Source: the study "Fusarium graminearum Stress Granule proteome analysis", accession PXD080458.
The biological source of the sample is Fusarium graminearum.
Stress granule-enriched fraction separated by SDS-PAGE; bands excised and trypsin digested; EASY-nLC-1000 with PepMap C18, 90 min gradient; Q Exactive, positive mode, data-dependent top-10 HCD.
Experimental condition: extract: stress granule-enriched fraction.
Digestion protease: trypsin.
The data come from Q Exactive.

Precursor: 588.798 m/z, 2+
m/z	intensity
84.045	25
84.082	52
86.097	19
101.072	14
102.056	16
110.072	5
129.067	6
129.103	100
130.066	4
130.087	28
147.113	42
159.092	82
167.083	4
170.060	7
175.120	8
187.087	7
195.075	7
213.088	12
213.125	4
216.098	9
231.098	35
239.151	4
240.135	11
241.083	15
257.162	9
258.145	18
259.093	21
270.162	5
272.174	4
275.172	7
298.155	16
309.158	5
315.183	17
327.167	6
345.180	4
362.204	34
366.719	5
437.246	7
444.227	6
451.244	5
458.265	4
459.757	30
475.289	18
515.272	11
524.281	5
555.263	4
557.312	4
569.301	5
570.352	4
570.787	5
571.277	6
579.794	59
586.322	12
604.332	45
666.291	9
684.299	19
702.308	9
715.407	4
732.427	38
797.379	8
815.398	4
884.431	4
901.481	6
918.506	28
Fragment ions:
- y1-H2O, 129.103
- imm. W, 159.092
- precursor-H2O^2+, 579.794
- imm. K-NH3, 84.082
- y5, 604.332
- y1, 147.113
- y6, 732.427
- a2, 231.098
- y3, 362.204
- y7^2+, 459.757
- y7, 918.506
- y1-NH3, 130.087
- imm. E-H2O, 84.045
- b2, 259.093
- b5-H2O, 684.299
- imm. L/I, 86.097
- y4, 475.289
- y2-NH3, 258.145
- int. WK, 315.183
- a1, 102.056
- b2-H2O, 241.083
- imm. Q, 101.072
- y5-H2O, 586.322
- y8-H2O^2+, 515.272
- b5, 702.308
- y2-H2O, 257.162
- int. SQ, 216.098
- b6-H2O, 797.379
- y2, 275.172
- int. EWK, 444.227
- y7-NH3, 901.481
- y7-NH3^2+, 451.244
- y8^2+, 524.281
- y6^2+, 366.719
- y4-NH3, 458.265
- b4-H2O, 555.263
- y3-NH3, 345.180
- b6, 815.398
- int. WKEI, 557.312
- y6-NH3, 715.407
Proposed sequence: EEWKEISQK (confidence 99%)
Matched intensity: 85% | Backbone bonds with an ion: 8 of 8 | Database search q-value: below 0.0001 | Protein: Large ribosomal subunit protein uL18 C-terminal eukaryotes domain-containing protein (FUG_LOCUS178998, A0A2H3GVD0) | Stretches of unproven order: none